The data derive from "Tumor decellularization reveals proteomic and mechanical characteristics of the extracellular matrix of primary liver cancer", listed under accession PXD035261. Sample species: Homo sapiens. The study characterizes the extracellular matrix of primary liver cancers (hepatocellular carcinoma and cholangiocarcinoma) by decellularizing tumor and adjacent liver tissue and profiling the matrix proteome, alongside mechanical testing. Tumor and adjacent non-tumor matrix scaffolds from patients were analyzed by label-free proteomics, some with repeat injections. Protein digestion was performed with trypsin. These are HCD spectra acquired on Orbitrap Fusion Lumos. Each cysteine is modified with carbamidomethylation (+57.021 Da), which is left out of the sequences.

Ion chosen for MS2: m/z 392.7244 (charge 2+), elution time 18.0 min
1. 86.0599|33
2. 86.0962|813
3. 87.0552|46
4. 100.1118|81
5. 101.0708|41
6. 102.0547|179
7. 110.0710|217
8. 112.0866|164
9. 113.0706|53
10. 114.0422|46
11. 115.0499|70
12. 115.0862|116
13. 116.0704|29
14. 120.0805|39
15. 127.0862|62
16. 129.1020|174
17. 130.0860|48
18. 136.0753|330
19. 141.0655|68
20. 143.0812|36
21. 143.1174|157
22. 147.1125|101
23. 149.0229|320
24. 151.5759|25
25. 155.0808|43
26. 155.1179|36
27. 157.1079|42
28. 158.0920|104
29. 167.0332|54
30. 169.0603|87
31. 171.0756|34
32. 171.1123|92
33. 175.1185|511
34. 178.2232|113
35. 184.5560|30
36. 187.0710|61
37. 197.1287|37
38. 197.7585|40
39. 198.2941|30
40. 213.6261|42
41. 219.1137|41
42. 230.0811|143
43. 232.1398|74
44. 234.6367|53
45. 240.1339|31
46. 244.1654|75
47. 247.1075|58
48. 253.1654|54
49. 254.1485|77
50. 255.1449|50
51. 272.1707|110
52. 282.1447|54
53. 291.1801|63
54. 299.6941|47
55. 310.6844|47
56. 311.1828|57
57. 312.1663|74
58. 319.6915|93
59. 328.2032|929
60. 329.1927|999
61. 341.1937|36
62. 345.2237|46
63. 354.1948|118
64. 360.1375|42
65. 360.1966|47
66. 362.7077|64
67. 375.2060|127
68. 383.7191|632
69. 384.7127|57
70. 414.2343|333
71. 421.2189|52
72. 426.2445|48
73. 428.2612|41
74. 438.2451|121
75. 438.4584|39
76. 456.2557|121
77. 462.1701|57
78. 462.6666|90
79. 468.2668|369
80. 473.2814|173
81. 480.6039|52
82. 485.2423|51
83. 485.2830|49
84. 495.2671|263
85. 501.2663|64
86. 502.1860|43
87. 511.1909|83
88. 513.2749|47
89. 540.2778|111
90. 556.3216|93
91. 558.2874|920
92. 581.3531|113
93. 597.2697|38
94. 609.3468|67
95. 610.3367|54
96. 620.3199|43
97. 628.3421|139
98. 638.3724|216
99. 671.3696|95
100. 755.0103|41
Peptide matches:
  EGLRGPR: likely, 80%
  TRAPSPR: unlikely, 15%
Assignments (top candidate): 86.10 imm(L/I), 102.05 a1, 112.09 imm(R-NH3), 127.09 int. GP-CO, 143.12 int. GL-CO, 155.08 int. GP, 157.11 y1-H2O, 158.09 y1-NH3, 169.06 b2-H2O, 171.11 int. GL, 175.12 y1, 187.07 b2, 234.64 y4-NH3 2+, 255.14 y2-NH3, 272.17 y2, 282.14 b3-H2O, 291.18 y5-NH3 2+, 299.69 y5 2+, 311.18 y3-H2O, 312.17 y3-NH3, 319.69 y6-NH3 2+, 328.20 y6 2+, 329.19 y3, 383.72 precursor-H2O 2+, 428.26 a4, 438.25 b4-H2O, 456.26 b4, 468.27 y4-NH3, 485.28 a5, 495.27 b5-H2O, 513.27 b5, 581.35 y5-NH3, 638.37 y6-NH3